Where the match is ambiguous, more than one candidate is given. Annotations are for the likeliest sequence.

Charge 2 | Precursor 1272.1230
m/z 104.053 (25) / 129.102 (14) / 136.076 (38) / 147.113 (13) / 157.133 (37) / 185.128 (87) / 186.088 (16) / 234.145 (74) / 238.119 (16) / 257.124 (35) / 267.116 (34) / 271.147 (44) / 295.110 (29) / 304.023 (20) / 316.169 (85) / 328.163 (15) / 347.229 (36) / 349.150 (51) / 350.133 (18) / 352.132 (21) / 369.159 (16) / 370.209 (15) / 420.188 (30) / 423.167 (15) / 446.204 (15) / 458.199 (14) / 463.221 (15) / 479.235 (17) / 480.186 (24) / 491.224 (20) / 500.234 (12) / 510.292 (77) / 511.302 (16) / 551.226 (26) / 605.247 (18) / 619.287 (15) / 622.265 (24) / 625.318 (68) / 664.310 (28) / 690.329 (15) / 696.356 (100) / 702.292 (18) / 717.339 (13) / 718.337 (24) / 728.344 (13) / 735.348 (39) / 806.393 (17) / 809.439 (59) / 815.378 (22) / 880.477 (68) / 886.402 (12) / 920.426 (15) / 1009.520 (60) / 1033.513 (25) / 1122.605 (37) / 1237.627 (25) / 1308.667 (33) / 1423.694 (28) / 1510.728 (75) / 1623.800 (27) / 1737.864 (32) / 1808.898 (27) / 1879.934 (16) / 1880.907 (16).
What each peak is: y1 +K 147.113 | y2 +S 234.145 | y3 +I 347.229 | y4 +Y 510.292 | y5 +D 625.318 | y6 +A 696.356 | y7 +L 809.439 | y8 +A 880.477 | y9 +E 1009.520 | y10 +I 1122.605 | y11 +D 1237.627 | y12 +A 1308.667 | y13 +D 1423.694 | y14 +S 1510.728 | y15 +L 1623.800 | y16 +N 1737.864 | y17 +A 1808.898 | y18 +A 1879.934 | b2 +AI 185.128 | b3 +M 316.169 | b4 +Y 479.235 | b6 +GQ 664.310 | b7 +A 735.348 | b8 +A 806.393 | b9 +N 920.426 | b10 +L 1033.513 | y1-H2O 129.102 | b7-H2O 717.339 | a2 157.133 | int GQ 186.088 | int GQA 257.124 | int MY-CO 267.116 | int MY 295.110 | int GQAA 328.163 | int YGQ 349.150 | int ADY 350.133 | int MYG 352.132 | int AANL 370.209 | int YGQA 420.188 | int LADY 463.221 | immonium M 104.053 | immonium Y 136.076
Ranked matches:
  AIMYGQAANLSDADIEALADYISK, almost certain, 99%
Theoretical neutral mass: 2542.2261 Da | Taxon: Helicobacter cinaedi

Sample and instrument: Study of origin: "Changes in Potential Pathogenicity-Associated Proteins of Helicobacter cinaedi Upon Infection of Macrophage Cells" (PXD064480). The sample is from Helicobacter cinaedi CCUG 18818 = ATCC BAA-847. Experimental condition: strain: ATCC BAA-847. Proteins were subjected to digestion with trypsin. The spectra were recorded on Q Exactive HF.